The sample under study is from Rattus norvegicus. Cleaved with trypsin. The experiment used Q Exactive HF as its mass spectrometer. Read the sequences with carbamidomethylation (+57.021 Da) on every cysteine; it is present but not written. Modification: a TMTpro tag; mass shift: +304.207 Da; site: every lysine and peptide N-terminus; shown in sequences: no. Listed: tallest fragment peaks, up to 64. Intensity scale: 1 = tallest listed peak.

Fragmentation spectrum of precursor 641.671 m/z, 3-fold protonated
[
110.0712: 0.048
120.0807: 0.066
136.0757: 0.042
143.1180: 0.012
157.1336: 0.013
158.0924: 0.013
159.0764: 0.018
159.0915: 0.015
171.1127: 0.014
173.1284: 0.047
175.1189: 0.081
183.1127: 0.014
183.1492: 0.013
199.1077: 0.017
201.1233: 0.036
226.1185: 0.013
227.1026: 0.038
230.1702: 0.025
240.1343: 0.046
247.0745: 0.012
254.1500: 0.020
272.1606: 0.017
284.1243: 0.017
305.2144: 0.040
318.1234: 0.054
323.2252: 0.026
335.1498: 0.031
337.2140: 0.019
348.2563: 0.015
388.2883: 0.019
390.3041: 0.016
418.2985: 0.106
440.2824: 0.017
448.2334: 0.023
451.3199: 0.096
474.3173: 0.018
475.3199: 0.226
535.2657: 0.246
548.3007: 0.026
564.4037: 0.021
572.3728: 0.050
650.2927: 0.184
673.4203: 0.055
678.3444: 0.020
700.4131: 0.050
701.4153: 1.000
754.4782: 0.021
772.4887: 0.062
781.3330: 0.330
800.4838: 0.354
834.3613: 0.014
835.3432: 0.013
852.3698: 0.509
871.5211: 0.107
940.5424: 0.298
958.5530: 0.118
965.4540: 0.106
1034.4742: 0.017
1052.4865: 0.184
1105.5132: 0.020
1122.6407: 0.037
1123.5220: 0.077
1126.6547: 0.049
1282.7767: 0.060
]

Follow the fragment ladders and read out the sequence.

Precursor (3+) at m/z 641.671: neutral mass 1921.991 Da.

The y ions, taken from the C-terminus, build up from water plus a proton (19.018):
y1 175.1189: +156.1011 = R
y2 335.1498: +160.0309 = C(+57.02)
y3 448.2334: +113.0836 = L/I
y4 535.2657: +87.0323 = S
y5 650.2927: +115.0270 = D
y6 781.3330: +131.0403 = M
y7 852.3698: +71.0368 = A
y8 965.4540: +113.0842 = L/I
y9 1052.4865: +87.0325 = S
y10 1123.5220: +71.0355 = A
Difference between MH+ and the last y ion: 799.48 = a stretch that the mass alone does not identify

The b ions, taken from the N-terminus, build up from a proton (1.007):
b1 418.2985: +417.2912 = L/I with the terminal +304.21
b2 475.3199: +57.0214 = G
b3 572.3728: +97.0529 = P
b4 701.4153: +129.0425 = E
b5 800.4838: +99.0685 = V
b6 871.5211: +71.0373 = A
b7 958.5530: +87.0319 = S

Peptide matched to the spectrum: LGPEVASLAMDSLCR, computed mass 1921.993 Da. Telling L from I takes more than these masses.

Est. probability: 0.99
Fragment matches:
175.1189  y1
335.1498  y2
448.2334  y3
535.2657  y4
650.2927  y5
781.3330  y6
852.3698  y7
965.4540  y8
1052.4865  y9
1123.5220  y10
418.2985  b1
475.3199  b2
572.3728  b3
701.4153  b4
800.4838  b5
871.5211  b6
958.5530  b7
158.0924  y1-17
318.1234  y2-17
834.3613  y7-18
835.3432  y7-17
1034.4742  y9-18
1105.5132  y10-18
940.5424  b7-18
390.3041  a1
673.4203  a4
772.4887  a5
143.1180  int. VA-28
159.0764  int. AS
171.1127  int. VA
173.1284  int. SL-28
183.1127  int. SL-18
199.1077  int. PE-28
201.1233  int. SL
227.1026  int. PE
247.0745  int. MD
254.1500  int. ASL-18
272.1606  int. ASL
284.1243  int. GPE
305.2144  intact tag